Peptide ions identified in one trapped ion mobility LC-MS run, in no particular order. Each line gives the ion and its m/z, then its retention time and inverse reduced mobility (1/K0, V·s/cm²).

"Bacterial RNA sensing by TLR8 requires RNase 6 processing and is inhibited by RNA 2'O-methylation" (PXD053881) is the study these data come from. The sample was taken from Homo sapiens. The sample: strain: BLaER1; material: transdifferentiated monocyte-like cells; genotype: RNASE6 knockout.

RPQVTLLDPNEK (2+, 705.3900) RT 29.8 min; 1/K0 = 0.978
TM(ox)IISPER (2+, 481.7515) RT 16.5 min; 1/K0 = 0.807
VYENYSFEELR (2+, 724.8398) RT 54.8 min; 1/K0 = 0.988
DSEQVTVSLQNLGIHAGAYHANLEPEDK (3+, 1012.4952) RT 71.0 min; 1/K0 = 1.127
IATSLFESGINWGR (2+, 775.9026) RT 77.0 min; 1/K0 = 1.026
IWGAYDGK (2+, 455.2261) RT 27.0 min; 1/K0 = 0.808
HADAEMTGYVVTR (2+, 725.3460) RT 25.6 min; 1/K0 = 0.984
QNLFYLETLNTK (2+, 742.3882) RT 71.4 min; 1/K0 = 1.001
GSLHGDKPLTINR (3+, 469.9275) RT 11.7 min; 1/K0 = 0.818
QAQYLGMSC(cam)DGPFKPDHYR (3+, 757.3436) RT 47.1 min; 1/K0 = 0.923
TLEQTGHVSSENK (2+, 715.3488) RT 6.7 min; 1/K0 = 1.021
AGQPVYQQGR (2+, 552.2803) RT 8.1 min; 1/K0 = 0.843
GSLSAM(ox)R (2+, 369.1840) RT 4.9 min; 1/K0 = 0.705
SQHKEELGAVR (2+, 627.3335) RT 6.0 min; 1/K0 = 0.931
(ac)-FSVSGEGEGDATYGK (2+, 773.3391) RT 42.1 min; 1/K0 = 0.979
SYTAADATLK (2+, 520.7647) RT 18.6 min; 1/K0 = 0.843
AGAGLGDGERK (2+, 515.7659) RT 3.0 min; 1/K0 = 0.860
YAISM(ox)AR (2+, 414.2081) RT 23.6 min; 1/K0 = 0.776
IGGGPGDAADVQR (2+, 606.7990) RT 15.0 min; 1/K0 = 0.895
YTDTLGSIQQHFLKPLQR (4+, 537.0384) RT 69.1 min; 1/K0 = 0.818
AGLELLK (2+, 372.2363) RT 40.5 min; 1/K0 = 0.725
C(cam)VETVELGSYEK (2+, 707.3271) RT 39.2 min; 1/K0 = 0.965
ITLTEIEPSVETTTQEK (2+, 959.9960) RT 63.2 min; 1/K0 = 1.133
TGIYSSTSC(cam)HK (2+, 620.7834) RT 6.8 min; 1/K0 = 0.929
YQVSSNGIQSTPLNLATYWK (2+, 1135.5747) RT 81.4 min; 1/K0 = 1.238
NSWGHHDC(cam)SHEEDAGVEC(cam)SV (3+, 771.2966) RT 20.3 min; 1/K0 = 0.874
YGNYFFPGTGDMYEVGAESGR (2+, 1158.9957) RT 77.2 min; 1/K0 = 1.219
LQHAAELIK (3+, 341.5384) RT 13.7 min; 1/K0 = 0.719
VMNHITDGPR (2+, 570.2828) RT 9.8 min; 1/K0 = 0.887
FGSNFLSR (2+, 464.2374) RT 40.0 min; 1/K0 = 0.798
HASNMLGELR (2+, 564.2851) RT 23.0 min; 1/K0 = 0.902
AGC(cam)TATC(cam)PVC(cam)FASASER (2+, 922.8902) RT 38.5 min; 1/K0 = 1.081
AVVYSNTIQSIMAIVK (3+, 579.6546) RT 87.9 min; 1/K0 = 0.839
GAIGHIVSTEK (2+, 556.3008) RT 12.8 min; 1/K0 = 0.881
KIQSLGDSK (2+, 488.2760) RT 6.3 min; 1/K0 = 0.822
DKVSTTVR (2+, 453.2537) RT 5.4 min; 1/K0 = 0.792
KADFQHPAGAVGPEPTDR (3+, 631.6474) RT 19.5 min; 1/K0 = 0.826
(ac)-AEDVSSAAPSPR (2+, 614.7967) RT 30.0 min; 1/K0 = 0.959
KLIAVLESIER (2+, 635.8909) RT 61.6 min; 1/K0 = 0.917
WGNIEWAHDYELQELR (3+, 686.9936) RT 73.5 min; 1/K0 = 0.891
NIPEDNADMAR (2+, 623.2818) RT 18.5 min; 1/K0 = 0.898
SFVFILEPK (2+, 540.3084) RT 75.5 min; 1/K0 = 0.879
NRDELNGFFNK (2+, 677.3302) RT 38.9 min; 1/K0 = 0.954
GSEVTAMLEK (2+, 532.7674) RT 35.0 min; 1/K0 = 0.860
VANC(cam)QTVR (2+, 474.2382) RT 4.5 min; 1/K0 = 0.772
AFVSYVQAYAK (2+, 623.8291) RT 54.8 min; 1/K0 = 0.947
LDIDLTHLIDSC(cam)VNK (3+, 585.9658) RT 81.3 min; 1/K0 = 0.828
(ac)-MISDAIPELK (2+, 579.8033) RT 77.1 min; 1/K0 = 0.861